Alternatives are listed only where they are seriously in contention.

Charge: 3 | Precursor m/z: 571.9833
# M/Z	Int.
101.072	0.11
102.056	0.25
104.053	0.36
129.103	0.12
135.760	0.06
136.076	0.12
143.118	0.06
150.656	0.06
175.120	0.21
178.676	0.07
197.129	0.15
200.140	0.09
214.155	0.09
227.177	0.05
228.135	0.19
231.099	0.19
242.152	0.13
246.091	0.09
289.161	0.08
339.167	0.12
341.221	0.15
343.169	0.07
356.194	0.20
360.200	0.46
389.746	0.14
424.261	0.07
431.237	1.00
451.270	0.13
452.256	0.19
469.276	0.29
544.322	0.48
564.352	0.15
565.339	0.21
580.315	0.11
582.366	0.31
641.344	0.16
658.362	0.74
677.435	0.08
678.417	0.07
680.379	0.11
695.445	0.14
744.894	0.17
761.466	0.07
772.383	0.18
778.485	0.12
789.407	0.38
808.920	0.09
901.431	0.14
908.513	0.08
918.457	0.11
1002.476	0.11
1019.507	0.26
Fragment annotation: a1 = 101.072, immonium E = 102.056, immonium M = 104.053, y1 = 175.120, internal LN-CO = 200.140, a2 = 214.155, internal IL = 227.177, internal LN = 228.135, internal TE = 231.099, b2 = 242.152, internal MN = 246.091, y2 = 289.161, b3-NH3 = 339.167, internal LNI = 341.221, y3-NH3 = 343.169, b3 = 356.194, y3 = 360.200, y4 = 431.237, b4-H2O = 451.270, b4-NH3 = 452.256, b4 = 469.276, y5 = 544.322, b5-H2O = 564.352, b5-NH3 = 565.339, b5 = 582.366, y6-NH3 = 641.344, y6 = 658.362, b6-H2O = 677.435, b6-NH3 = 678.417, b6 = 695.445, y7-NH3 = 772.383, b7-H2O = 778.485, y7 = 789.407, y8-NH3 = 901.431, b8-NH3 = 908.513, y8 = 918.457, y9-NH3 = 1002.476, y9 = 1019.507
Candidate peptides:
* QLNILITEMNLAANR (0.99)
Modified residues: none | Formula: C73H128N22O23S | Calculated mass: 1712.9243 Da | Error: +2.2 ppm | Explained intensity: 85% | Bonds covered: 13 of 14 | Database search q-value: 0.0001 | From protein: CO-methylating acetyl-CoA synthase corrinoid iron-sulfur protein small subunit /acetyl-CoA decarbonylase/synthase delta subunit (SAMN02745219_00977, A0A1M6DMW6) | Neutral mass: 1712.928 Da | Order taken from the database: Q1-L2

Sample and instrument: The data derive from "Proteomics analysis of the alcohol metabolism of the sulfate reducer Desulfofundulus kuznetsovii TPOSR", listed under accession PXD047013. Origin (species): Desulfofundulus sp. TPOSR. The proteins had been digested by trypsin. Spectra from Orbitrap Exploris 480, fragmentation method HCD.